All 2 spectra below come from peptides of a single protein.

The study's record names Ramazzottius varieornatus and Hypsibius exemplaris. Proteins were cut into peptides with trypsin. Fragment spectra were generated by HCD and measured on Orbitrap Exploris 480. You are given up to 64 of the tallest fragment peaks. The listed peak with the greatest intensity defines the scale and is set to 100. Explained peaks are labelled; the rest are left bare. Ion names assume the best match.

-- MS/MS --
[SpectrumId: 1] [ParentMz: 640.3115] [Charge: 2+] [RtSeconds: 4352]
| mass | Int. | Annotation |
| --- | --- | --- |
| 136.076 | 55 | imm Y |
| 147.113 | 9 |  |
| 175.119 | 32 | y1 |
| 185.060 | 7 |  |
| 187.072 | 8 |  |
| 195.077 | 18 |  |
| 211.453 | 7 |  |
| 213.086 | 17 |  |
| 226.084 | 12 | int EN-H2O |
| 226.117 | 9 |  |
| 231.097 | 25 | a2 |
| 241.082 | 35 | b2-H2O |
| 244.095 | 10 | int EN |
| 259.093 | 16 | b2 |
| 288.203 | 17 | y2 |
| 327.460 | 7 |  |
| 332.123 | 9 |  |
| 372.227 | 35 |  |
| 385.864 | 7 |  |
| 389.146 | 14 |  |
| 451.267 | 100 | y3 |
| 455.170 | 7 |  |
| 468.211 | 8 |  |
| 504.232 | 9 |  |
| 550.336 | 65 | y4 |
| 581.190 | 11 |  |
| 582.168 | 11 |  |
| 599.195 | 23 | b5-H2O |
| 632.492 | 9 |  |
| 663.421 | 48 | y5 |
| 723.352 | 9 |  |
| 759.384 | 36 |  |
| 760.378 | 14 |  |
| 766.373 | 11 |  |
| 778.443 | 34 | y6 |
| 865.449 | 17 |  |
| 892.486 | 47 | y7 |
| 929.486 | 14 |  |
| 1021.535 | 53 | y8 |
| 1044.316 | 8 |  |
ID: EEENDLVYLR - confident, 99%

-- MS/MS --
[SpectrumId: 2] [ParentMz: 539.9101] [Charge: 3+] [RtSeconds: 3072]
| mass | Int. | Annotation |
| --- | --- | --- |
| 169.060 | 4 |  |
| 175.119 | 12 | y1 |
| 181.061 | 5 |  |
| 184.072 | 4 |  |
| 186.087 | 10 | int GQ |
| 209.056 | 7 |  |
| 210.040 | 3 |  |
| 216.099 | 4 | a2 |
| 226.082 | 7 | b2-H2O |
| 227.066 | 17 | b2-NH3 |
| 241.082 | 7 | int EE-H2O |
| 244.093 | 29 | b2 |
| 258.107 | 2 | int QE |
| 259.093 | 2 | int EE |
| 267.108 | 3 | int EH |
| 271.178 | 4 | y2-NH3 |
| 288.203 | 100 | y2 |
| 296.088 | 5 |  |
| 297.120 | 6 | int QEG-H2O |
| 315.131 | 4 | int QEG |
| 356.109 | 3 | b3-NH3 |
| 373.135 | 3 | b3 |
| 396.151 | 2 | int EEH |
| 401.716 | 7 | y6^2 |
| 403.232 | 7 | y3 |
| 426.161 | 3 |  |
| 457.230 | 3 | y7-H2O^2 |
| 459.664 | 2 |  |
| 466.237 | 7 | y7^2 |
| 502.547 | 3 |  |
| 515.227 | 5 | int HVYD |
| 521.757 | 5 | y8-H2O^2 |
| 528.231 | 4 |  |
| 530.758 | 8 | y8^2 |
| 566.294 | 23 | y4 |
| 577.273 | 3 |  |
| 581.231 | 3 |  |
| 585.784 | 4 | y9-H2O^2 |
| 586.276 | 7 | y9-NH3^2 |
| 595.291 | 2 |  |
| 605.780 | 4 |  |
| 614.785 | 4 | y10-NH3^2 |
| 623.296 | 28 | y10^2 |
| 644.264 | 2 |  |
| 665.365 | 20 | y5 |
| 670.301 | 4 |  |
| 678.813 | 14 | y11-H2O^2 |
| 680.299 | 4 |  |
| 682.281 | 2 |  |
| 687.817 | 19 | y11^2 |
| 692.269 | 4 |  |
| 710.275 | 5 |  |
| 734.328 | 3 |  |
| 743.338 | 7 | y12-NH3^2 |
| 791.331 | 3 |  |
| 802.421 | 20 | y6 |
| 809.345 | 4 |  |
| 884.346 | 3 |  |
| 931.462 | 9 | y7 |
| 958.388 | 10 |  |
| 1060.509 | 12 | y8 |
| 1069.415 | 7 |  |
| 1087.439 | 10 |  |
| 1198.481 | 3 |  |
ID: DQEGQEEHVYDLR - confident, 99%

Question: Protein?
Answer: Hemerythrin-like domain-containing protein (RvY_17842-1, A0A1D1W3T7, Ramazzottius varieornatus).

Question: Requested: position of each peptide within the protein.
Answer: EEENDLVYLR (162-171), DQEGQEEHVYDLR (376-388).

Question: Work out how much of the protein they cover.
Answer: Residues covered: 23; residues in the protein: 498; coverage: 5%.